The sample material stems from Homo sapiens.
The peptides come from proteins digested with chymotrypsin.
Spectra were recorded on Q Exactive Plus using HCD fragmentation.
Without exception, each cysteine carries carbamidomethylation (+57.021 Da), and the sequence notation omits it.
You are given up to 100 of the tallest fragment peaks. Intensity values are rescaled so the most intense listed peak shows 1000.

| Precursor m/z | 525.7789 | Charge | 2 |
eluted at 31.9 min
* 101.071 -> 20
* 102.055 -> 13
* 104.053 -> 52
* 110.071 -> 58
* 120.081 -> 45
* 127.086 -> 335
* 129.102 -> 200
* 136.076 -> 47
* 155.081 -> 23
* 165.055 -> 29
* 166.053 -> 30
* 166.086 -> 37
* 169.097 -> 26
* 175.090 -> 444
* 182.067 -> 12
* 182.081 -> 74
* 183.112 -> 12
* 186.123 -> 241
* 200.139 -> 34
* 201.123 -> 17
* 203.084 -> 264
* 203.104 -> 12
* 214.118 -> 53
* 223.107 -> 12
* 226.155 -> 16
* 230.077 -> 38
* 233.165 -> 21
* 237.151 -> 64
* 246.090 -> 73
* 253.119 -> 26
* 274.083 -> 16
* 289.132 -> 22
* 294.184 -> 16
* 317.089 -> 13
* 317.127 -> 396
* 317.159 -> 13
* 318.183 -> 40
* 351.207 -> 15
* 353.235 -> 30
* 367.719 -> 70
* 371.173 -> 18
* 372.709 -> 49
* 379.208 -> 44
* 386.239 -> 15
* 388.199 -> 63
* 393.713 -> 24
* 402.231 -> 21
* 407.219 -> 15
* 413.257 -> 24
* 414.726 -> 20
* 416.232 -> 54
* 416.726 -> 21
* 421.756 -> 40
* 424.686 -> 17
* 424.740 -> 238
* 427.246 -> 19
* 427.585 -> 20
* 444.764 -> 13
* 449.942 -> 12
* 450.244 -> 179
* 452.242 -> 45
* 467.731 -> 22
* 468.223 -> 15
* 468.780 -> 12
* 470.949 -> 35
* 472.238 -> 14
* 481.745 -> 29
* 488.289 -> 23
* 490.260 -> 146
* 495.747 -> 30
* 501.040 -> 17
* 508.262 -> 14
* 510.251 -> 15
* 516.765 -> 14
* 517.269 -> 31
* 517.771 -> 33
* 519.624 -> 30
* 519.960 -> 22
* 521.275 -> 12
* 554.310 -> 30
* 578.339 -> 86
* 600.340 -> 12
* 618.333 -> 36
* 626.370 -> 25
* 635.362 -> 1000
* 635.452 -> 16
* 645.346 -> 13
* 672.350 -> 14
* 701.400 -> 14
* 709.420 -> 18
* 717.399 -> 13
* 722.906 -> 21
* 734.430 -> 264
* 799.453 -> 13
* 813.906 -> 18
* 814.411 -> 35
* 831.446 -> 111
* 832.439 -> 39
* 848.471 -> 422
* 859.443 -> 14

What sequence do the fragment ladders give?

Precursor: m/z 525.7789; charge: 2+; neutral mass: 1049.543 Da.

We read the y series from the C-terminus, starting from water plus a proton (19.018):
y1 166.086: +147.068 = F
y2 223.107: +57.021 = G
y3 379.208: +156.101 = R
y4 450.244: +71.036 = A
y5 578.339: +128.095 = K
y6 635.362: +57.023 = G
y7 734.430: +99.068 = V
y8 848.471: +114.041 = N
Mass difference, last y ion to MH+: 202.08 = a mass that would fit A + M, or T + T

b series, read from the N-terminus, starting from a proton (1.007):
b2 203.084: +202.077 = a mass that would fit A + M, or D + S, or T + T
b3 317.127: +114.043 = N
b ion 672.350: +355.223 = a gap, not read here
Last b ion to MH+ minus water: 360.19 = a gap, not read here

Result: <gap 202.077>NVGKARGF, incomplete where a mass is shown.

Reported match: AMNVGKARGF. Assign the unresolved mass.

- AM: calculated 202.078, observed 202.077
Total: 1049.544 Da calculated, 1049.543 Da from the precursor.

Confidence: 0.99
Interpreted peaks: 104.05 immonium M; 120.08 immonium F; 166.09 y1; 175.09 a2; 186.12 internal GK; 200.14 internal KA; 203.08 b2; 214.12 internal NV; 223.11 y2; 246.09 internal MN; 289.13 a3; 317.13 b3; 318.18 y6^2; 367.72 y7^2; 379.21 y3; 414.73 b8^2; 424.74 y8^2; 450.24 y4; 481.75 y9-17^2; 490.26 y9^2; 517.27 precursor-17^2; 517.77 precursor-17^2 13C; 578.34 y5; 618.33 y6-17; 635.36 y6; 672.35 b7; 717.40 y7-17; 734.43 y7; 831.45 y8-17; 848.47 y8